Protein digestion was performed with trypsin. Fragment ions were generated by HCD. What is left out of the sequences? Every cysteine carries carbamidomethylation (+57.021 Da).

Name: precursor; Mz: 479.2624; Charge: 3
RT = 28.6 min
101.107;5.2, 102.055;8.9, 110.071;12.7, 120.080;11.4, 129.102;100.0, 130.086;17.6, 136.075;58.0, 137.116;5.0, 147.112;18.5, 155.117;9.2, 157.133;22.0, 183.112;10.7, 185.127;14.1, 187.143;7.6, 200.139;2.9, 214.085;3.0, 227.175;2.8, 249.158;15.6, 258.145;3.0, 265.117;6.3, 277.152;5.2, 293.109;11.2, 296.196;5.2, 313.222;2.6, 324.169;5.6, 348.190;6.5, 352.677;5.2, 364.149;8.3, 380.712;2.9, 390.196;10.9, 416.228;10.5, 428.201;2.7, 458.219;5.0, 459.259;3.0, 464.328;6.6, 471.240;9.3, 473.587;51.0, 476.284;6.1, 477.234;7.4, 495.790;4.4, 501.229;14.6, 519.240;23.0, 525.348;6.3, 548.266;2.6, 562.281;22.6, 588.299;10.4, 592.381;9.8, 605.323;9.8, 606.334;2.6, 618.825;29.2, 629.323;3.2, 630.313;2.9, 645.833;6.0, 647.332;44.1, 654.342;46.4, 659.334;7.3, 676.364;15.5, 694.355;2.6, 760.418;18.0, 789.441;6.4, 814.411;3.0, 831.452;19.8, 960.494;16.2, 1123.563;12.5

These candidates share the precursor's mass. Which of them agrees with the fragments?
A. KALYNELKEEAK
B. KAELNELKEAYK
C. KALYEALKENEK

It is C, KALYEALKENEK. The number of matched b and y ions is 9 for A, 4 for B and 20 for C.

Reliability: near certain
What each peak is: 101.107: a1, 102.055: immonium E, 129.102: y1-H2O, 130.086: y1-NH3, 136.075: immonium Y, 147.112: y1, 157.133: internal-AL-CO, 183.112: b2-NH3, 185.127: internal-AL, 200.139: b2, 249.158: internal-LY-CO, 258.145: y2-H2O, 265.117: internal-YE-CO, 277.152: internal-LY, 293.109: internal-YE, 296.196: b3-NH3, 313.222: b3, 324.169: y5^2, 348.190: internal-ALY, 364.149: internal-YEA, 380.712: y6^2, 390.196: y3, 416.228: y7^2, 459.259: b4-NH3, 473.587: precursor-NH3^3, 476.284: b4, 477.234: internal-ALYE, 501.229: y4-H2O, 519.240: y4, 562.281: y9^2, 588.299: b5-NH3, 605.323: b5, 618.825: y10^2, 629.323: y5-H2O, 630.313: y5-NH3, 645.833: y11-NH3^2, 647.332: y5, 654.342: y11^2, 659.334: b6-NH3, 676.364: b6, 760.418: y6, 789.441: b7, 831.452: y7, 960.494: y8, 1123.563: y9